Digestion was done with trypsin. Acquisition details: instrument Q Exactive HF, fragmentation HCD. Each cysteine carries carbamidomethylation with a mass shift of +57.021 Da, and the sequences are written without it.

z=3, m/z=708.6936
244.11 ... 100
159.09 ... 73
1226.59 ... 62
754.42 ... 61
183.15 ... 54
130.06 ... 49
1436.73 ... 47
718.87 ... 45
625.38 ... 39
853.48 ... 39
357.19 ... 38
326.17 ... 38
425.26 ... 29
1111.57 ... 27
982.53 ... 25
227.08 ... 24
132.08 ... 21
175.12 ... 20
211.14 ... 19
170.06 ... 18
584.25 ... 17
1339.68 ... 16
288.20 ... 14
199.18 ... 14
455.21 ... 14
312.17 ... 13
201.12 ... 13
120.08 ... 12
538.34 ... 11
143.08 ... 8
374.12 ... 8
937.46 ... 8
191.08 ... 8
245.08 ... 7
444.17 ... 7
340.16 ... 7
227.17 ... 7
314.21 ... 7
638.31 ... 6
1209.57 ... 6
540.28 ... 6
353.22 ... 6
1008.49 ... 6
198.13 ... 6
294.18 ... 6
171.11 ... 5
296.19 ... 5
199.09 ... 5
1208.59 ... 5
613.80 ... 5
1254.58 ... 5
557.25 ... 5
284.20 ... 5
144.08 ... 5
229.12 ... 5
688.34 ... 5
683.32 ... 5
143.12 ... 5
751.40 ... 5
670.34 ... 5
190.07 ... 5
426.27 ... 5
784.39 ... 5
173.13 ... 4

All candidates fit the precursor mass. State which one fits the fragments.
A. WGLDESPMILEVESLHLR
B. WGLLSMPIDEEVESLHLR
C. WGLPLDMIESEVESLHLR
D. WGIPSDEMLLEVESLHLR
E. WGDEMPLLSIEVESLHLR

Option B: WGLLSMPIDEEVESLHLR.

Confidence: firm
What each peak is: GL-CO internal 143.12, Imm-W 159.09, GL internal 171.11, LS-CO internal 173.13, y1 175.12, PI-CO internal 183.15, LL-CO internal 199.18, LS internal 201.12, PI internal 211.14, LL internal 227.17, b2 244.11, DE internal 245.08, GLL internal 284.20, y2 288.20, LLS-H2O internal 296.19, LLS internal 314.21, PID internal 326.17, b3 357.19, DEE internal 374.12, y3 425.26, PIDE internal 455.21, y4 538.34, PIDEE internal 584.25, y10++ 613.80, y5 625.38, y11++ 670.34, PIDEEV internal 683.32, b6 688.34, y12++ 718.87, y6 754.42, y13++ 784.39, y7 853.48, y8 982.53, y9 1111.57, y10-H2O 1208.59, y10-NH3 1209.57, y10 1226.59, y11 1339.68, y12 1436.73